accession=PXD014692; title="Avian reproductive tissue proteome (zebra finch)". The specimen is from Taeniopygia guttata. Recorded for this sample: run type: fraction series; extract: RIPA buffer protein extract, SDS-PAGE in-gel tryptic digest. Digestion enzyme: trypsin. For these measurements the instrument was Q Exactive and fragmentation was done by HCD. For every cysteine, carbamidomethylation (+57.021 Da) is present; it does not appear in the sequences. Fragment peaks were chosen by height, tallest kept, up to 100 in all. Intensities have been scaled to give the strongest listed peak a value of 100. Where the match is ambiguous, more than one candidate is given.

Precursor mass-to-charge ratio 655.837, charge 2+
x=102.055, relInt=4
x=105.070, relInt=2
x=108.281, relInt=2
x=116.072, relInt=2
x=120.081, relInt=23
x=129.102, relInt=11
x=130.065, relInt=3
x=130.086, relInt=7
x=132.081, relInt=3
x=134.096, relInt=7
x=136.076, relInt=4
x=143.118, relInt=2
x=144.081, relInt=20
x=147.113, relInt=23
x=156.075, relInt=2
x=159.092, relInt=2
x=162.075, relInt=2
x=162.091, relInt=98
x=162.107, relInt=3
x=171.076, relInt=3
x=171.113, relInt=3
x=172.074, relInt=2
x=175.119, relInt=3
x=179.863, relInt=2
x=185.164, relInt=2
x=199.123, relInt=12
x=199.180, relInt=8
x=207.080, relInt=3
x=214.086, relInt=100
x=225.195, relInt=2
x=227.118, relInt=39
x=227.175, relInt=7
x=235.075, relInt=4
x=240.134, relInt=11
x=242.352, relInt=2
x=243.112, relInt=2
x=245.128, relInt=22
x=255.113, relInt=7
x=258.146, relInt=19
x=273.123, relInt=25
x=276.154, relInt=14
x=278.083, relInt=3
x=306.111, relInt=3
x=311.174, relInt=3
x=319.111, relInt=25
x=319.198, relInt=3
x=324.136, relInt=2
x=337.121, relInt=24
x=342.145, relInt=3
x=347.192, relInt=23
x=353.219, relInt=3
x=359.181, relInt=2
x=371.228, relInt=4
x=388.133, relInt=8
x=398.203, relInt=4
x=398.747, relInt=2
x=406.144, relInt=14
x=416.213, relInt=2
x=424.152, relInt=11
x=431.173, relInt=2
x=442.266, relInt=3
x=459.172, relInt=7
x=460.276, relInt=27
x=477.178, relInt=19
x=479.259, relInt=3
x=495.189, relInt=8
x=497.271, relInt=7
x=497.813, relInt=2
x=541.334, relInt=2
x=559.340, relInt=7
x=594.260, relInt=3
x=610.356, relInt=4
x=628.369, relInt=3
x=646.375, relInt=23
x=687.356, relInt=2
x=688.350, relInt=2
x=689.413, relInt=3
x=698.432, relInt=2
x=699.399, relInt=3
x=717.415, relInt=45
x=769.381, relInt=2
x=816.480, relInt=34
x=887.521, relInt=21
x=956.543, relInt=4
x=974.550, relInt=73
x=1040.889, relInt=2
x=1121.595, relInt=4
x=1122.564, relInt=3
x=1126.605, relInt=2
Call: [+42.0106]-FM[+15.9949]SAVASVLAEK
Posterior probability: 90%
Close rivals: n/a
Mods: acetylation on the N-terminus and oxidation on M2
Chemical formula: C58H95N13O19S
Theoretical neutral mass: 1309.6588 Da
Share of listed intensity explained: 64%
Species: Taeniopygia guttata
Order not shown by the fragments: none
Matched peaks:
147.113 → y1
276.154 → y2
347.192 → y3
460.276 → y4
559.340 → y5
646.375 → y6
717.415 → y7
816.480 → y8
887.521 → y9
974.550 → y10
1121.595 → y11
337.121 → b2
424.152 → b3
495.189 → b4
594.260 → b5
129.102 → y1-H2O
130.086 → y1-NH3
258.146 → y2-H2O
442.266 → y4-H2O
541.334 → y5-H2O
628.369 → y6-H2O
699.399 → y7-H2O
956.543 → y10-H2O
479.259 → y10-NH3++
273.123 → b2-CH4SO
319.111 → b2-H2O
406.144 → b3-H2O
477.178 → b4-H2O
162.091 → a1
143.118 → internal-AV-CO
171.113 → internal-AV
207.080 → internal-M[+15.9949]S-CO
235.075 → internal-M[+15.9949]S
306.111 → internal-M[+15.9949]SA
371.228 → internal-ASVL
102.055 → imm(E)
120.081 → imm(F)